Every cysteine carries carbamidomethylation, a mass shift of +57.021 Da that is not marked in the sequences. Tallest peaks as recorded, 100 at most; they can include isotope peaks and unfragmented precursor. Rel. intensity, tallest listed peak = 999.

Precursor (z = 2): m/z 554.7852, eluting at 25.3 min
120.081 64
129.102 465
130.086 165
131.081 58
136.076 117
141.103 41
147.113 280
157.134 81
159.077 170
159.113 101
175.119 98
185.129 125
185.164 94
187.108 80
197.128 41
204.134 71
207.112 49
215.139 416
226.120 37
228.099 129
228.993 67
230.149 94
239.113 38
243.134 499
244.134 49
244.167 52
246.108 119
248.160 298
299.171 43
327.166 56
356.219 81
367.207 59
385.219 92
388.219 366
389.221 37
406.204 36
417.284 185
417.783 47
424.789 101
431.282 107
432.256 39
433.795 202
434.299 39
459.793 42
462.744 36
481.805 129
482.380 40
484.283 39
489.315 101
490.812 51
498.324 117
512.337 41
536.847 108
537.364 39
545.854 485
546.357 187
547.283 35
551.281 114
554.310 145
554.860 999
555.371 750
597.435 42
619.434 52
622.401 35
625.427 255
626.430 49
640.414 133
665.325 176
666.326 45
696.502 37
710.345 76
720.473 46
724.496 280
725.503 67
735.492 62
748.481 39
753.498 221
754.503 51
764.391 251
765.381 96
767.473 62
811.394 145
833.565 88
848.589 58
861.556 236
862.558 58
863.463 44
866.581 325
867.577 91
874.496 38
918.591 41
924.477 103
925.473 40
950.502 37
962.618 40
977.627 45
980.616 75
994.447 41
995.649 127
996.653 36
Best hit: TGSVVNYPSGK 0.99
PTMs: none; Elemental formula: C48H77N13O17; Theoretical neutral mass: 1107.5560 Da; Matched intensity: 22%; Backbone bonds with an ion: 8 of 10; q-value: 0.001; Observed mass: 1107.556 Da; Specificity: one end was not made by the enzyme; Order taken from the database: T1-G2, P8-S9
Annotation: 147.113 is y1; 204.134 is y2; 388.219 is y4; 551.281 is y5; 665.325 is y6; 764.391 is y7; 863.463 is y8; 950.502 is y9; 159.077 is b2; 246.108 is b3; 129.102 is y1-H2O; 130.086 is y1-NH3; 187.108 is y2-NH3; 228.099 is b3-H2O; 327.166 is b4-H2O; 131.081 is a2; 136.076 is immonium Y; 389.221 is y4 M+1; 666.326 is y6 M+1

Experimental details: Recorded for this sample: organism: Metallosphaera javensis; material: whole cells; treatment: none (host monoculture). enzyme=trypsin. Fragmentation: HCD; instrument: Orbitrap Exploris 480.